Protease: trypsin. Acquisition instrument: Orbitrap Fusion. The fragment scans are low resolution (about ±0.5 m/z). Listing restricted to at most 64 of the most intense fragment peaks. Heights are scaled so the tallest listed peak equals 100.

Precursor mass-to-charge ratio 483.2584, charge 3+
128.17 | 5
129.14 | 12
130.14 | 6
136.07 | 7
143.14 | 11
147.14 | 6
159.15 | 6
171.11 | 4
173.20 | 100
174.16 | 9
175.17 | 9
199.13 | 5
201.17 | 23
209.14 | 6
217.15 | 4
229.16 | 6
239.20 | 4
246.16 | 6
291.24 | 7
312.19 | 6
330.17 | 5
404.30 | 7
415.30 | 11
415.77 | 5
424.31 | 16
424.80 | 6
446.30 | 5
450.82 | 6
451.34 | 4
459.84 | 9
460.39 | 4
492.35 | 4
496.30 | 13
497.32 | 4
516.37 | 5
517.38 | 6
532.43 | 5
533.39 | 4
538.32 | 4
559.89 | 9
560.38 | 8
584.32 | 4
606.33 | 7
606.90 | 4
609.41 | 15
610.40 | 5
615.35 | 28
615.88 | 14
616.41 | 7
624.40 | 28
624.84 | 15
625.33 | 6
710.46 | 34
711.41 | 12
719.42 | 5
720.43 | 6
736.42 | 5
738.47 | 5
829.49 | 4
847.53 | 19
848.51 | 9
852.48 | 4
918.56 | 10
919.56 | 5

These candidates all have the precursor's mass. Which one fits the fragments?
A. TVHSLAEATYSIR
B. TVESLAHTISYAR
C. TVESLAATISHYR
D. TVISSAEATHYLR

The peptide is TVESLAHTISYAR (B). For the b and y ions, the match counts are 8 for A, 15 for B, 10 for C and 4 for D.

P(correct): 99%
Labelled peaks: 136.07 is imm. Y, 173.20 is a2, 175.17 is y1, 201.17 is b2, 229.16 is y2-NH3, 246.16 is y2, 312.19 is b3-H2O, 330.17 is b3, 415.30 is y7-H2O++, 424.31 is y7++, 459.84 is y8++, 496.30 is y4, 497.32 is y4 iso1, 516.37 is y9++, 559.89 is y10++, 609.41 is y5, 610.40 is y5 iso1, 615.35 is y11-H2O++, 624.40 is y11++, 710.46 is y6, 711.41 is y6 iso1, 720.43 is b7-H2O, 738.47 is b7, 829.49 is y7-H2O, 847.53 is y7, 848.51 is y7 iso1, 918.56 is y8, 919.56 is y8 iso1